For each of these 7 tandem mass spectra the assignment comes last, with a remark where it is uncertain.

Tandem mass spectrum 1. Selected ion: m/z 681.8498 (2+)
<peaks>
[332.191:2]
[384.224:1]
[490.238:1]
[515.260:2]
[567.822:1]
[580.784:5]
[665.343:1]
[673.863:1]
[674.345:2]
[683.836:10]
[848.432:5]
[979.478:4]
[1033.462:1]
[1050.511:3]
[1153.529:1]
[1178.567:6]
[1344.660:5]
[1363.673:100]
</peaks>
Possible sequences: {"AIQAMGDK[Lactyl]IESK": "long shot, 35%"}
Peak identities:
m/z 1178.57: y10
m/z 848.43: y7
m/z 580.78: y10-18^2+
m/z 979.48: y8
m/z 1050.51: y9
m/z 515.26: b5
m/z 384.22: b4
m/z 490.24: y8^2+

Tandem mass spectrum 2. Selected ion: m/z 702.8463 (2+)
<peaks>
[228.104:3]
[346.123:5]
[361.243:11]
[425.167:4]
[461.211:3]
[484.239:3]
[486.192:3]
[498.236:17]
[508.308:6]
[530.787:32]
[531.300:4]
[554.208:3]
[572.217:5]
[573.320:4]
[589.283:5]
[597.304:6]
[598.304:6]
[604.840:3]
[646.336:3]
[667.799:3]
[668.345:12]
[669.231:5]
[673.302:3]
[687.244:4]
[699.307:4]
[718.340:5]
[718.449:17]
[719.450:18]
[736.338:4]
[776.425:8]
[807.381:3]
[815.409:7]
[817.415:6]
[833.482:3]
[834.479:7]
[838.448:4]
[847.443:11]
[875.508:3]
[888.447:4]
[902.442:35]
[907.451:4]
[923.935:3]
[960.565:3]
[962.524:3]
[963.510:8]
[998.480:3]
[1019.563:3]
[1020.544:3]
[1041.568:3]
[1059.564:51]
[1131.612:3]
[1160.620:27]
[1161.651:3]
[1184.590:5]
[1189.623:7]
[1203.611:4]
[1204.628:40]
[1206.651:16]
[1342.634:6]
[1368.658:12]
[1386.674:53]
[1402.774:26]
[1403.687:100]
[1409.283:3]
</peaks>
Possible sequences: {"EDTPEDPLFK[hydroxyisobutyryl]K": "very likely, 90%"}
Cleavages seen: 7 of 10; Species: Mus musculus; Residues the ladder does not order: E1-D2, P7-L8, K10-K11
Peak identities:
m/z 1059.56: y8
m/z 1160.62: y9
m/z 718.45: y5
m/z 361.24: y2
m/z 508.31: y3
m/z 346.12: b3
m/z 669.23: b6-18
m/z 572.22: b5
m/z 687.24: b6
m/z 425.17: b4-18
m/z 554.21: b5-18
m/z 962.52: y7
m/z 833.48: y6
m/z 1041.57: y8-18

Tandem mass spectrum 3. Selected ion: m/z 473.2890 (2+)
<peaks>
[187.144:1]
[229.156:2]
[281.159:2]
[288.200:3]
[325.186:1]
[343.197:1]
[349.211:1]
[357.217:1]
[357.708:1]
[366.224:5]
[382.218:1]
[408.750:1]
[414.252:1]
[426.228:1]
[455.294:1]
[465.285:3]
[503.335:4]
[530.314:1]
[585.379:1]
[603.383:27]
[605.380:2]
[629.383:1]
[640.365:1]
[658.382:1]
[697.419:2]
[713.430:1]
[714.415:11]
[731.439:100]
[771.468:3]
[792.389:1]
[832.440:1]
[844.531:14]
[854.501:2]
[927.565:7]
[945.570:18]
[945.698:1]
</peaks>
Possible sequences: {"TLQTK[hydroxyisobutyryl]LR": "very likely, 90%"}
Cleavages seen: 5 of 6; Residues the ladder does not order: T4-K5
Peak identities:
m/z 731.44: y5
m/z 603.38: y4
m/z 945.57: parent
m/z 844.53: y6
m/z 714.42: y5-17
m/z 366.22: y5^2+
m/z 771.47: b6
m/z 288.20: y2
m/z 640.37: b5-18
m/z 357.22: y5-18^2+
m/z 343.20: b3
m/z 658.38: b5
m/z 357.71: y5-17^2+
m/z 585.38: y4-18
m/z 426.23: b4-18
m/z 414.25: y6-17^2+
m/z 713.43: y5-18
m/z 325.19: b3-18
m/z 187.14: a2

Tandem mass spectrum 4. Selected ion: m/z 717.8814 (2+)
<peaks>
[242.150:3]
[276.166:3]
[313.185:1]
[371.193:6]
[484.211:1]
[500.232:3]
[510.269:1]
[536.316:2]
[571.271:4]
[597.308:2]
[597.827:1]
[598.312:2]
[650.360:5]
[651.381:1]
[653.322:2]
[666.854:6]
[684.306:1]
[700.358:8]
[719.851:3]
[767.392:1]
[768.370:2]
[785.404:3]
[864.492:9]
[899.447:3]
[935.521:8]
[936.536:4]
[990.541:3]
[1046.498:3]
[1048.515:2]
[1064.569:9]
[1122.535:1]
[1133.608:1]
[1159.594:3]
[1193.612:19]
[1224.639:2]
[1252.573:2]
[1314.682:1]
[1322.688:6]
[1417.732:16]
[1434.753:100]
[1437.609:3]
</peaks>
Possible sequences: {"LQEEAK[hydroxyisobutyryl]NFITR": "very likely, 90%"}
Cleavages seen: 8 of 10; Species: Mus musculus; Residues the ladder does not order: L1-Q2, T10-R11
Peak identities:
m/z 1434.75: parent
m/z 1193.61: y9
m/z 1064.57: y8
m/z 864.49: y6
m/z 935.52: y7
m/z 371.19: b3
m/z 650.36: y5
m/z 571.27: b5
m/z 500.23: b4
m/z 899.45: b7
m/z 785.40: b6
m/z 242.15: b2
m/z 1046.50: b8
m/z 276.17: y2
m/z 1159.59: b9
m/z 536.32: y4
m/z 597.31: y9^2+
m/z 768.37: b6-17
m/z 767.39: b6-18

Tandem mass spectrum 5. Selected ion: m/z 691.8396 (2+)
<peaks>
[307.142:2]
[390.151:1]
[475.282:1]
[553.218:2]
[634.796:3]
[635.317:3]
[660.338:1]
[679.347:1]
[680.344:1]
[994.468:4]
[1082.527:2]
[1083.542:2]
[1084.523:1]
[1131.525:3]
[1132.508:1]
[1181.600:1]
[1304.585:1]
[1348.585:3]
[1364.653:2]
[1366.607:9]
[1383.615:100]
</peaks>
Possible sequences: {"NSVFQQGM[Oxidation]K[hydroxyisobutyryl]NK": "long shot, 30%", "NSVFQQGM[Oxidation]KNK[hydroxyisobutyryl]": "long shot, 10%"}
Peak identities for the first candidate:
m/z 1082.53: y8
m/z 1181.60: y9
m/z 475.28: y3
m/z 679.35: y5

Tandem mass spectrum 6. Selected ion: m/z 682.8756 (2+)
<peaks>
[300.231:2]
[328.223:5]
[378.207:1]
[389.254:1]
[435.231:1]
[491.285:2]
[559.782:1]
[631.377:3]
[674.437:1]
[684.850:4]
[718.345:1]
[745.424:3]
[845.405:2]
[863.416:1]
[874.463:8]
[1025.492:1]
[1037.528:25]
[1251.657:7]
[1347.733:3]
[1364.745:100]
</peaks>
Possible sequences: {"LK[hydroxyisobutyryl]YENELTLR": "very likely, 90%"}
Cleavages seen: 7 of 9; Residues the ladder does not order: T8-R10
Peak identities:
m/z 1364.75: parent
m/z 1037.53: y8
m/z 874.46: y7
m/z 1251.66: y9
m/z 328.22: b2
m/z 745.42: y6
m/z 631.38: y5
m/z 491.29: b3
m/z 300.23: a2
m/z 845.41: b6-18
m/z 389.25: y3
m/z 863.42: b6

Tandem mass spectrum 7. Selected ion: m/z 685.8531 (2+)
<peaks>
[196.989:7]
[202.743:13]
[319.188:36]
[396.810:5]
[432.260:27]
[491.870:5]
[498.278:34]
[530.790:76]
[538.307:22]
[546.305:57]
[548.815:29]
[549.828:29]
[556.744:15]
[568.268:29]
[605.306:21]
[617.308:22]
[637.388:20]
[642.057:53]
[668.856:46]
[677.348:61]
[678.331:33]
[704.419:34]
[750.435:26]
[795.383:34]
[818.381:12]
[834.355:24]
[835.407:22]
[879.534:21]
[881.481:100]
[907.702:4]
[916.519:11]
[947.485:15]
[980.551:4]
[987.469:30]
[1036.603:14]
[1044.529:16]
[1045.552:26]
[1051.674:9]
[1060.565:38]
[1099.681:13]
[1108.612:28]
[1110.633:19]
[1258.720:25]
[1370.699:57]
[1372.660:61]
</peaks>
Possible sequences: {"FDQVMK[hydroxyisobutyryl]FIEK": "very likely, 90%"}
Cleavages seen: 5 of 9; Species: Mus musculus; Residues the ladder does not order: F1-D2, F7-K10
Peak identities:
m/z 881.48: y6
m/z 677.35: parent-17^2+
m/z 1370.70: parent
m/z 1108.61: y8
m/z 750.44: y5
m/z 835.41: b6
m/z 818.38: b6-17
m/z 980.55: y7

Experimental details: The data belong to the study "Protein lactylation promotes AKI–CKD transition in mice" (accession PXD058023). Sample source (organism): Mus musculus. The protein sample was treated with trypsin for digestion. Recorded on timsTOF Pro. Processing: isotope clusters collapsed and converted to charge 1; other peaks left as measured.